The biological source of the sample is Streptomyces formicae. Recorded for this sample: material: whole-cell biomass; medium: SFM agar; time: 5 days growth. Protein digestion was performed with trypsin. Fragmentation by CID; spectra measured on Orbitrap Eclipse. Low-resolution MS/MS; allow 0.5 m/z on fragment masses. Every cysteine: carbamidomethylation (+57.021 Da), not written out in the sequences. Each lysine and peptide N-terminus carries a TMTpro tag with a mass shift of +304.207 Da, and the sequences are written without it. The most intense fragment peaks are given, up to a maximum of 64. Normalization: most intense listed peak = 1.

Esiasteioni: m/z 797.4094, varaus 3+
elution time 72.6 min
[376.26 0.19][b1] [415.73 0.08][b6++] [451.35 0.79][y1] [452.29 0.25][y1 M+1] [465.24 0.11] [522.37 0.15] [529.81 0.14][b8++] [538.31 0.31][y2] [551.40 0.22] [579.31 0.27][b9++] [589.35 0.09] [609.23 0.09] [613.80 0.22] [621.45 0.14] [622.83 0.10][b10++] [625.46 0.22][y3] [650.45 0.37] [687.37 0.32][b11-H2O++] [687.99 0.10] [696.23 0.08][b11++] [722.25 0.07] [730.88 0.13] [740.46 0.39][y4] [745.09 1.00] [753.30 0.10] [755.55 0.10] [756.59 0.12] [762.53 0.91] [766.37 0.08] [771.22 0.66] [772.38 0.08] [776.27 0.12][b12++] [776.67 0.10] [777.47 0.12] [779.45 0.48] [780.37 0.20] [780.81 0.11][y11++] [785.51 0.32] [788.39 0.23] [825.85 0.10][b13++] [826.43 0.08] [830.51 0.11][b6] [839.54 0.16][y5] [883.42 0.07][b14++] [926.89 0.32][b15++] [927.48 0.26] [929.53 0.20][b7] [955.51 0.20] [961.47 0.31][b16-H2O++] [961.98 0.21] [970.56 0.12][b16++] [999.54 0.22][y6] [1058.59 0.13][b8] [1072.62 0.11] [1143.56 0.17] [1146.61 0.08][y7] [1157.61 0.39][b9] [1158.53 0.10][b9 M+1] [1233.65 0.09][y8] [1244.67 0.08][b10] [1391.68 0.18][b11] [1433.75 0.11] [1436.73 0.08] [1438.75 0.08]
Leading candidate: APN(deam)GNAVEVSFCVDSSK [likely]; else APNGN(deam)AVEVSFCVDSSK [long shot]
From protein: Lipoprotein (KY5_4663c, A0A291QDA6)